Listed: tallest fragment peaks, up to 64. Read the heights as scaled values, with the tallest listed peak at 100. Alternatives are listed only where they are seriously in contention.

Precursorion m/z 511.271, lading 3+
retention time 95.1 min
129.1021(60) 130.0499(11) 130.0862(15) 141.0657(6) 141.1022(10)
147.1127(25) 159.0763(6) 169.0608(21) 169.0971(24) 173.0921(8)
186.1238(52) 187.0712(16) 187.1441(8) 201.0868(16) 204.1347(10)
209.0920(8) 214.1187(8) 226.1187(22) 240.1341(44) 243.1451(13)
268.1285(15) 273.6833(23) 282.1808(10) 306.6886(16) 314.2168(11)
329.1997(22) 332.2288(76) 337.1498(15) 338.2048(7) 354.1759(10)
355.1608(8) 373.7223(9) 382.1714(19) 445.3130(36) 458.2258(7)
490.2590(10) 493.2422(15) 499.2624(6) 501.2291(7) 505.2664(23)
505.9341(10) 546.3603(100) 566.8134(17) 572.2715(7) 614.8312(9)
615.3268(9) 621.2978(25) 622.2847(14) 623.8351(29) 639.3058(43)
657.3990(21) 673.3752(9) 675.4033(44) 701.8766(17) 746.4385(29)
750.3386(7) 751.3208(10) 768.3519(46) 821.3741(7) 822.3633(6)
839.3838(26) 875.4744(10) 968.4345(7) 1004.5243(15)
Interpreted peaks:
129.10 y1-H2O+
130.09 y1-NH3+
147.11 y1+
159.08 a2+
169.06 b2-H2O+
173.09 internal EA-CO
186.12 internal VN-CO
187.07 b2+
201.09 internal EA
214.12 internal VN
243.15 internal NK
268.13 b3-H2O+
273.68 y4++
314.22 y2-H2O+
329.20 y5-H2O++
332.23 y2+
338.20 y5++
373.72 y6++
382.17 b4-H2O+
445.31 y3+
458.23 internal KEEA
501.23 internal NKEE
505.27 precursor-H2O+++
546.36 y4+
566.81 y9++
614.83 y10-H2O++
615.33 y10-NH3++
623.84 y10++
639.31 b6-H2O+
673.38 y11++
675.40 y5+
701.88 y12++
746.44 y6+
768.35 b7-H2O+
839.38 b8-H2O+
875.47 y7+
968.43 b9-H2O+
1004.52 y8+
Proposed sequence: EGVNKEEAETIK[Carbamidomethyl]K, leaning
Observed mass: 1530.791 Da

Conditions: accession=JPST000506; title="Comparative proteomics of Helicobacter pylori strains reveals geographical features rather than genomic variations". Recorded for this sample: organism: Helicobacter pylori. The digesting enzyme was trypsin.